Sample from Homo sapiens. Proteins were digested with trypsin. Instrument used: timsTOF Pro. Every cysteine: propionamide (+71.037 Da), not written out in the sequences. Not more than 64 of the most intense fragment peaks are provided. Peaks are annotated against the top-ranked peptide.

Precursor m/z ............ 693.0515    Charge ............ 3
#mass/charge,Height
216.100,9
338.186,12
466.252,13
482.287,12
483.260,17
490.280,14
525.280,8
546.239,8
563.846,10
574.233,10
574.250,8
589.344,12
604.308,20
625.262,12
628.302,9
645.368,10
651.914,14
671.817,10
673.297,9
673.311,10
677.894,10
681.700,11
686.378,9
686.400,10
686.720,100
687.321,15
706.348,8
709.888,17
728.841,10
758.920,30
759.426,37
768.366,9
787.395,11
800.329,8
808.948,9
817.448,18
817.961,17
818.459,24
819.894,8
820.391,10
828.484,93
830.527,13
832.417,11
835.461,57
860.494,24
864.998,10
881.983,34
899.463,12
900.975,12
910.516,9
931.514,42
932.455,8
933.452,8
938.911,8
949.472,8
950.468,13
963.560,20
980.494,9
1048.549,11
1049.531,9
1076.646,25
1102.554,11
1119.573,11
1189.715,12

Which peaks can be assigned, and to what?
483.260 y4, 835.461 y8, 963.560 y9 +K, 482.287 y9++, 1076.646 y10 +L, 1189.715 y11 +I, 651.914 y12++ +L, 817.448 y15++ +TDD, 881.983 y16++ +E, 931.514 y17++ +V, 216.100 b2 +SQ, 808.948 y15-NH3++, 490.280 internal-PGVVH, 589.344 internal-PGVVHV

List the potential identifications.
SQVETDDLILKPGVVHVID (prob. 99%)

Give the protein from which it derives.
Aquaporin-4 (AQP4, P55087), residues 285 to 303.

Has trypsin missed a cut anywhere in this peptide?
No.